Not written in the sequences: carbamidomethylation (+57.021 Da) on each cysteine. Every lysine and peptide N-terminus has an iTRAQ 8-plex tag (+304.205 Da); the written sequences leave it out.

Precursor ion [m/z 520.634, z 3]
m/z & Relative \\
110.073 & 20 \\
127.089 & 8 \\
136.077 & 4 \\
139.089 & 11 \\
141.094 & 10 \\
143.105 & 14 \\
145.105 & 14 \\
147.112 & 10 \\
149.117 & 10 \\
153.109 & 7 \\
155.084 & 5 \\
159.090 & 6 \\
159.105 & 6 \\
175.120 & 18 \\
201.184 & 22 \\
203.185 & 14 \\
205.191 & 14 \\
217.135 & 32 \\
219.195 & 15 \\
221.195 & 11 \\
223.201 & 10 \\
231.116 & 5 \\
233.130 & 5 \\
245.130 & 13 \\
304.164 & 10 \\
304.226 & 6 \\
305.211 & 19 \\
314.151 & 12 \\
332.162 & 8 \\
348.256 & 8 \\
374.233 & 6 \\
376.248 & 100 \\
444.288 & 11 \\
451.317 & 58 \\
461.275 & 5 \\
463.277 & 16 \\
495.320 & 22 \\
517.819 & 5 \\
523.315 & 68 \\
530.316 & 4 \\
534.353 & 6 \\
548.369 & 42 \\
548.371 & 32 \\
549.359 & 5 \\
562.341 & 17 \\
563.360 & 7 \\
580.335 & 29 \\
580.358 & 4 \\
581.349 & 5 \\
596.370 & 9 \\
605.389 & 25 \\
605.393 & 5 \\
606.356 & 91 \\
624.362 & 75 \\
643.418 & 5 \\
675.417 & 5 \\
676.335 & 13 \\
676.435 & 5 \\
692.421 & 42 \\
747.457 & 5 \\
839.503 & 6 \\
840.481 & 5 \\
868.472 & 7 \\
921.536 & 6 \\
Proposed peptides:
* AFTPFSGPK - very strong, 99%
PTMs: only the fixed ones
Matched intensity: 49%
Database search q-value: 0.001
Species: Felis catus
Order taken from the database: P4-F5
Explained peaks:
- 451.317: y1 +K
- 548.371: y2 +P
- 605.393: y3 +G
- 692.421: y4 +S
- 376.248: b1 +A
- 523.315: b2 +F
- 624.362: b3 +T
- 868.472: b5 +PF
- 606.356: b3-H2O
- 348.256: a1
- 495.320: a2
- 596.370: a3
- 305.211: intact tag

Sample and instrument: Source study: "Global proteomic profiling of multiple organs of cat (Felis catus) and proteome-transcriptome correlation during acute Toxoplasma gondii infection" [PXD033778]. Sample: Felis catus. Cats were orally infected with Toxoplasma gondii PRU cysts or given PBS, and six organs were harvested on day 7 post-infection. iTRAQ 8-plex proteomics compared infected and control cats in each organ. The sample: time: 7 days post-infection. Proteins were subjected to digestion with trypsin. The measurements were made on TripleTOF 5600.